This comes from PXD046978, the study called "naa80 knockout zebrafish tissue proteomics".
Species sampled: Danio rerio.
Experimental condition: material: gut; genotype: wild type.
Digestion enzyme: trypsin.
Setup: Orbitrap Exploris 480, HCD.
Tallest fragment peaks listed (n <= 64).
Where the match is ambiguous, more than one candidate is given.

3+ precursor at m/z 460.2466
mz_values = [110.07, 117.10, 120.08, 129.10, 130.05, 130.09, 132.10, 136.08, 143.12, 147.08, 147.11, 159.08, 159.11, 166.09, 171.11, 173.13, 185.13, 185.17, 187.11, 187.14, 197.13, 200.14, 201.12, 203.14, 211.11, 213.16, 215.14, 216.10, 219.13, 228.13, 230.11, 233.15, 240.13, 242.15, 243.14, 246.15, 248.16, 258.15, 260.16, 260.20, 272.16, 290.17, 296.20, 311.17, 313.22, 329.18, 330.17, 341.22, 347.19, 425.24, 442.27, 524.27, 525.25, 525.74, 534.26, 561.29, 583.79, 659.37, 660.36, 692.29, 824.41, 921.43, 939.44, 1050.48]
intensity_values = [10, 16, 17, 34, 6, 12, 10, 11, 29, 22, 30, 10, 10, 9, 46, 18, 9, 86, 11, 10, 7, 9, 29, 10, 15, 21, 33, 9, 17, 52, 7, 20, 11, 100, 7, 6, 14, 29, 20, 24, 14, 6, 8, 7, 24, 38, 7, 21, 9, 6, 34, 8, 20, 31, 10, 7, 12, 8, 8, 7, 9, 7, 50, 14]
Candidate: VIVQN[Deamidated]GDKFETK (confidence 99%)
Modifications: deamidation on N5
Mass error: +2.9 ppm
Matched intensity: 33%
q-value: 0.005
Protein match: Cellular retinol-binding protein type II (rbp2a, Q8UVG6)
Location: 42-53
Taxon: Danio rerio
Residues the ladder does not order: V1-I2, G6-K8, F9-E10
Ion assignments: 120.08: imm F, 129.10: y1-H2O, 130.09: y1-NH3, 147.11: y1, 185.17: a2, 213.16: b2, 248.16: y2, 341.22: int. IVQ, 524.27: y4, 525.25: y9-H2O^2+, 525.74: y9-NH3^2+, 534.26: y9^2+, 583.79: y10^2+, 824.41: y7, 921.43: y8-H2O, 939.44: y8, 1050.48: y9-NH3